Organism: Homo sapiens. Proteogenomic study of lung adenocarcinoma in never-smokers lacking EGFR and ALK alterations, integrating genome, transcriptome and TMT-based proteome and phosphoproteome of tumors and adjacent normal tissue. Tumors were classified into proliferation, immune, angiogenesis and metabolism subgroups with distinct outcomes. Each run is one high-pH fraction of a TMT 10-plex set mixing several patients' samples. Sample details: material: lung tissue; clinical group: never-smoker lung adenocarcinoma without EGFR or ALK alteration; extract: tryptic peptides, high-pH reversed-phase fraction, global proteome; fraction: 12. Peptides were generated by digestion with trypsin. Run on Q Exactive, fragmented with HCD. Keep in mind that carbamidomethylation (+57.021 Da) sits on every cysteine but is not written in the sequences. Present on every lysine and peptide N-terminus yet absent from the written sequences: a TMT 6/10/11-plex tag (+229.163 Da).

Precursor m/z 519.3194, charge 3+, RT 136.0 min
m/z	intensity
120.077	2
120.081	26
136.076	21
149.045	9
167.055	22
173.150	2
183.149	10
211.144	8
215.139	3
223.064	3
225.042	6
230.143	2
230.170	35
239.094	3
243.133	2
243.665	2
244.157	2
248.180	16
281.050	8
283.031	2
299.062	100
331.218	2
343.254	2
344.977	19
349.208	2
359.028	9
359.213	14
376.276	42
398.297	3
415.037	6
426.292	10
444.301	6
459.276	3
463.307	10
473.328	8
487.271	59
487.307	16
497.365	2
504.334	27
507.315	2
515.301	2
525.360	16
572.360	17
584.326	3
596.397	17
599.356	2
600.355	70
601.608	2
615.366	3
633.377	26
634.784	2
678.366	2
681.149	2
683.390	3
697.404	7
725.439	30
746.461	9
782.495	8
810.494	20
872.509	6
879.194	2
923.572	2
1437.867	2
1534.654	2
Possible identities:
#1 EQIPLLEQK, 0.99
Calculated mass: 1554.9387 Da | Precursor error: -1.5 ppm | Matched intensity: 49% | Backbone bonds with an ion: 8 of 8 | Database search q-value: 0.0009 | Protein's organism: Homo sapiens | Measured neutral mass: 1554.936 Da | Residues the ladder does not order: none
Identified fragments: int IP-CO = 183.149, int IP = 211.144, int LE-CO = 215.139, whole tag = 230.170, int LE = 243.133, y2-NH3^2 = 244.157, a1 = 331.218, b1 = 359.213, y1 = 376.276, a2 = 459.276, b2 = 487.271, y2-NH3 = 487.307, y2 = 504.334, a3 = 572.360, b3 = 600.355, y3-H2O = 615.366, y3 = 633.377, b4 = 697.404, y4 = 746.461, a5 = 782.495, b5 = 810.494, b6 = 923.572